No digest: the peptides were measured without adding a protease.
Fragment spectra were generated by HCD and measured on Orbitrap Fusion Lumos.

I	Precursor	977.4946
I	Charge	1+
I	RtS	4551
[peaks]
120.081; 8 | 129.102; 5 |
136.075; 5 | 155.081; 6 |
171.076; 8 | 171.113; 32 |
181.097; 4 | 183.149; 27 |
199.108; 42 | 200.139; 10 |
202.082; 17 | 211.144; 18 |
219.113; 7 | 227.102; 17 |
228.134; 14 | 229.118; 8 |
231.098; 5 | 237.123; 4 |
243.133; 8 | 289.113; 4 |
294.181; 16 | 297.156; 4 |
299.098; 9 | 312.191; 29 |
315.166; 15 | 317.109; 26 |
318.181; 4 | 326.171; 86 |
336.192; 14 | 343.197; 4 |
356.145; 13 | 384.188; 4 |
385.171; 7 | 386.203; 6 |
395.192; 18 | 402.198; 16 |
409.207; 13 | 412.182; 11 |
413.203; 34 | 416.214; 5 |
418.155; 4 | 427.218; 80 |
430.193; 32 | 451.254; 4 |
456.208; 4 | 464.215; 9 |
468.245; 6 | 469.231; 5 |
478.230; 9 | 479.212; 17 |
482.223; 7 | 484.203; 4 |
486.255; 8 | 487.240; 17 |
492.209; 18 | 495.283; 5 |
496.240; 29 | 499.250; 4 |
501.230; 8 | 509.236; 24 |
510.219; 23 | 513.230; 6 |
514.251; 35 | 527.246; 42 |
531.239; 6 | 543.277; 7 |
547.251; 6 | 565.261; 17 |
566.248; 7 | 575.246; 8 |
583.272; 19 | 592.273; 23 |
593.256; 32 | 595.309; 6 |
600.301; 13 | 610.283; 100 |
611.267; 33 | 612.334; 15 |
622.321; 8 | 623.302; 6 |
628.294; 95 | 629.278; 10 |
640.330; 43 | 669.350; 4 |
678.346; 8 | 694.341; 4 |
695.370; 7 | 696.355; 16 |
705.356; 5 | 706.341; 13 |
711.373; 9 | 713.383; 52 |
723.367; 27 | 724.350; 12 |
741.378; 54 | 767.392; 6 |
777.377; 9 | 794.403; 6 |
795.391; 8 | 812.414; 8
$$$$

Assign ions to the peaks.
237.12 [y2+ +AF]; 199.11 [b2+ +TP]; 312.19 [b3+ +I]; 427.22 [b4+ +D]; 514.25 [b5+ +S]; 628.29 [b6+ +N]; 741.38 [b7+ +I]; 812.41 [b8+ +A]; 219.11 [y2-H2O+]; 409.21 [b4-H2O+]; 496.24 [b5-H2O+]; 610.28 [b6-H2O+]; 611.27 [b6-NH3+]; 723.37 [b7-H2O+]; 724.35 [b7-NH3+]; 794.40 [b8-H2O+]; 795.39 [b8-NH3+]; 171.11 [a2+]; 486.26 [a5+]; 600.30 [a6+]; 713.38 [a7+]; 297.16 [int. SNI-H2O]; 299.10 [int. DSN-H2O]; 315.17 [int. SNI]; 317.11 [int. DSN]; 326.17 [int. PID]; 386.20 [int. SNIA]; 413.20 [int. PIDS]; 430.19 [int. IDSN]; 527.25 [int. PIDSN]; 640.33 [int. PIDSNI]; 120.08 [immonium F]

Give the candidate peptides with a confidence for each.
TPIDSNIAF (prob. 99%)